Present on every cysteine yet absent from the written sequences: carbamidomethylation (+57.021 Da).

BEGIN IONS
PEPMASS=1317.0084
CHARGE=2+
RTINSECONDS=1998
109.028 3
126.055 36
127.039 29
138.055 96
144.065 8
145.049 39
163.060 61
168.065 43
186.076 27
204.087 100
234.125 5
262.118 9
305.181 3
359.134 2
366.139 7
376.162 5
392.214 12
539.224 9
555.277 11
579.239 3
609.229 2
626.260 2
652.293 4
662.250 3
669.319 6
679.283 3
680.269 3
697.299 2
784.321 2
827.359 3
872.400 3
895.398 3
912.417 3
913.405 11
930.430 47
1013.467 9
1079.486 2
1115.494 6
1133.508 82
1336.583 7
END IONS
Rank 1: NFN(+1702.58)YSASK
Match confidence: fairly high, 90%
Mods: an N-glycan of composition HexNAc2Hex8 on N3 | Chemical formula: C105H165N13O64 | Monoisotopic mass: 2632.0056 Da | Error: -1.3 ppm | Matched intensity: 70% | Backbone bonds with an ion: 6 of 7 | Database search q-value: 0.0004 | Protein match: Inactive pancreatic lipase-related protein 1 (Pnliprp1, Q5BKQ4) | Protein's organism: Mus musculus | Measured neutral mass: 2632.002 Da
Peak annotations: oxonium HexNAc fragment at 138.06, oxonium HexNAc fragment at 144.07, oxonium HexNAc-2H2O at 168.07, oxonium HexNAc-H2O at 186.08, oxonium HexNAc at 204.09, a2 at 234.13, b2 at 262.12, y3 at 305.18, b3-NH3 at 359.13, oxonium HexHexNAc at 366.14, b3 at 376.16, y4 at 392.21, b4 at 539.22, y5 at 555.28, b5-NH3 at 609.23, b5 at 626.26, y6-NH3 at 652.29, y6 at 669.32, b6-H2O at 679.28, b6-NH3 at 680.27, b6 at 697.30, b7 at 784.32, Y0 at 930.43, Y1 at 1133.51, Y2 at 1336.58

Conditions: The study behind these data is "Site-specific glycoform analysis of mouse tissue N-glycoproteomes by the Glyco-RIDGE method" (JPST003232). The biological source of the sample is Mus musculus. Protein cleavage by trypsin. The instrument used was LTQ Orbitrap Velos.